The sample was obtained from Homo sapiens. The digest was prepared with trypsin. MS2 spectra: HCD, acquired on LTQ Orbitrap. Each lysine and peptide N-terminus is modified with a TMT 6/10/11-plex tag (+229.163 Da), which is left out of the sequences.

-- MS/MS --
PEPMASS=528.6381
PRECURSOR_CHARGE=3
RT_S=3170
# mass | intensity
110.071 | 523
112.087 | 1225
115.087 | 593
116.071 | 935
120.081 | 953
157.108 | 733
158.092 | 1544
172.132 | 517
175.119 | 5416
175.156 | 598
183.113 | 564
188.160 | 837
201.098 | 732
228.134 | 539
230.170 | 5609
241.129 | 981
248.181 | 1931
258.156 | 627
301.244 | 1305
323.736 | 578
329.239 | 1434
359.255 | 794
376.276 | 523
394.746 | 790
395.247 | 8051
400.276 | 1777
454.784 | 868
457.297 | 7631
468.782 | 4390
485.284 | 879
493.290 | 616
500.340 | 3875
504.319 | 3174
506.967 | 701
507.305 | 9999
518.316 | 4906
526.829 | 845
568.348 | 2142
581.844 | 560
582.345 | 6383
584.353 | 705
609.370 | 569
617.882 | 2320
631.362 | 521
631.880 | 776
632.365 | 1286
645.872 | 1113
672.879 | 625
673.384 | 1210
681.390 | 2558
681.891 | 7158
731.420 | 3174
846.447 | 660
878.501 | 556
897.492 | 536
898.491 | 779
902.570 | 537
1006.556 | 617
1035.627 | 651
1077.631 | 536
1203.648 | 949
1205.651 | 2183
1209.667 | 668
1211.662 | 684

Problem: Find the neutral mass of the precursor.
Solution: The value is 1582.892 Da, the product of (m/z − 1.00728) and 3.

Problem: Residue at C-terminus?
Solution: The residue is arginine (R).

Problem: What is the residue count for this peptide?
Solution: 9 residues in total.

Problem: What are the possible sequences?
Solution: SKDFVQVM(ox)R 0.99

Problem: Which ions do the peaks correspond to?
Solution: 507.305 is precursor-CH4SO³⁺, 395.247 is b3²⁺, 582.345 is b6²⁺, 230.170 is intact tag, 175.119 is y1, 518.316 is b5²⁺, 468.782 is b4²⁺, 731.420 is y6-CH4SO, 158.092 is y1-NH3, 112.087 is imm(R-NH3), 120.081 is imm(F), 485.284 is y4-CH4SO, 631.880 is b7²⁺, 157.108 is y1-H2O, 584.353 is y5-CH4SO, 846.447 is y7-CH4SO, 1035.627 is b5, 258.156 is y2-CH4SO

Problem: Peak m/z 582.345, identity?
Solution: The signal at m/z 582.345 corresponds to b6²⁺, namely the first 6 residues (SKDFVQ), charge 2+.